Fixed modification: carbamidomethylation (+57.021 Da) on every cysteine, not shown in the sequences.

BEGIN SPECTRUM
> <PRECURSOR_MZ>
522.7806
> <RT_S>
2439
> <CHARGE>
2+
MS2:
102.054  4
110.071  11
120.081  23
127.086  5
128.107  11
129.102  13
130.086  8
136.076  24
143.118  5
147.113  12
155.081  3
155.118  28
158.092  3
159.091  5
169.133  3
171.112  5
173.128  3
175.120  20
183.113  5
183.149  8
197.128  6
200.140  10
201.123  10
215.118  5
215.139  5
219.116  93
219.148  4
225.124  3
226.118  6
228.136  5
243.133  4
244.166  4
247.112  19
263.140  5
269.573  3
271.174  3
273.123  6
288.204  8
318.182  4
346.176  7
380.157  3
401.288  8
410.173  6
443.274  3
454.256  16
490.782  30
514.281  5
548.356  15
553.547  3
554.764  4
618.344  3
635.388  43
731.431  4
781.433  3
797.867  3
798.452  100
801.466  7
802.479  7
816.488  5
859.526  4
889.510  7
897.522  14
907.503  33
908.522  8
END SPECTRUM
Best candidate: M[Oxidation]VYSFILR
Estimated confidence: firm, 99%
Also possible: -
Theoretical neutral mass: 1043.5474 Da
Precursor error: -0.7 ppm
Matched intensity: 58%
Bonds covered: 7 of 7
Measured neutral mass: 1043.547 Da
Order not shown by the fragments: none
Peak annotations:
175.120 y1
288.204 y2
401.288 y3
548.356 y4
635.388 y5
798.452 y6
897.522 y7
247.112 b2
410.173 b3
158.092 y1-NH3
271.174 y2-NH3
781.433 y6-NH3
183.113 b2-CH4SO
346.176 b3-CH4SO
219.116 a2
490.782 parent-CH4SO(2+)
263.140 internal VY
120.081 imm F
136.076 imm Y

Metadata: Sample species: Homo sapiens. The enzyme used for digestion was trypsin. Ion dissociation was performed by HCD.